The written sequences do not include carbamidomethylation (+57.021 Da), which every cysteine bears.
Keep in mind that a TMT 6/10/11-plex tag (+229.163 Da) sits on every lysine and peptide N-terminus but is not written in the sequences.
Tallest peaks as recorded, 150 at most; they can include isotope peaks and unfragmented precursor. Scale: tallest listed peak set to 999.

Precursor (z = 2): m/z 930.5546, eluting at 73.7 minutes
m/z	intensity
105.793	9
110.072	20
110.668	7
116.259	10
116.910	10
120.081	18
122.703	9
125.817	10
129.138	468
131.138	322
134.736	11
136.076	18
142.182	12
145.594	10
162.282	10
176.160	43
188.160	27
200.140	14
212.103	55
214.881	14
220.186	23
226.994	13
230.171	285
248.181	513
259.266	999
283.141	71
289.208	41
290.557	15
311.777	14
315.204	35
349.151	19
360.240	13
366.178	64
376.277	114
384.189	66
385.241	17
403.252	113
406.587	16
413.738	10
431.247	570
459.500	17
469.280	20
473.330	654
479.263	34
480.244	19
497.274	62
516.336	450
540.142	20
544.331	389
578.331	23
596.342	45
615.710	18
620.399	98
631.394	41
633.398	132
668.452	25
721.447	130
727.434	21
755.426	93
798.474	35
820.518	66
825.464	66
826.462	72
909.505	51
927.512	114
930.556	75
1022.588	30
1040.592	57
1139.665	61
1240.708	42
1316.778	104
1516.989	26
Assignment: SNIPNATLVTFPK 99%
Calculated monoisotopic mass: 1859.0922 Da; Source protein: AB hydrolase superfamily protein YdjP (ydjP, O34592); Protein positions: 231-243; Observed mass: 1859.095 Da; Residues whose order the peaks leave open: S1-N2, P4-N5
Annotated peaks: 120.08 [F immonium] | 129.14 [tag reporter] | 131.14 [tag reporter] | 212.10 [internal PN] | 230.17 [whole tag] | 283.14 [internal PNA] | 289.21 [a(1)] | 376.28 [y(1)] | 384.19 [internal PNAT] | 403.25 [a(2)] | 431.25 [b(2)] | 473.33 [y(2)] | 497.27 [internal PNATL] | 516.34 [a(3)] | 544.33 [b(3)] | 596.34 [internal PNATLV] | 620.40 [y(3)] | 721.45 [y(4)] | 727.43 [a(5)] | 755.43 [b(5)] | 798.47 [a(6)] | 820.52 [y(5)] | 826.46 [b(6)] | 909.51 [b(7)-18] | 927.51 [b(7)] | 930.56 [precursor(2+)] | 1022.59 [b(8)-18] | 1040.59 [b(8)] | 1139.67 [b(9)] | 1240.71 [b(10)] | 1316.78 [y(10)]

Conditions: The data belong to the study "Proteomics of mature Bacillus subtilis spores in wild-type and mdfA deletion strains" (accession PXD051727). Sampled organism(s): Bacillus subtilis PY79. Protease used: trypsin. Mass spectrometer used: Orbitrap Fusion.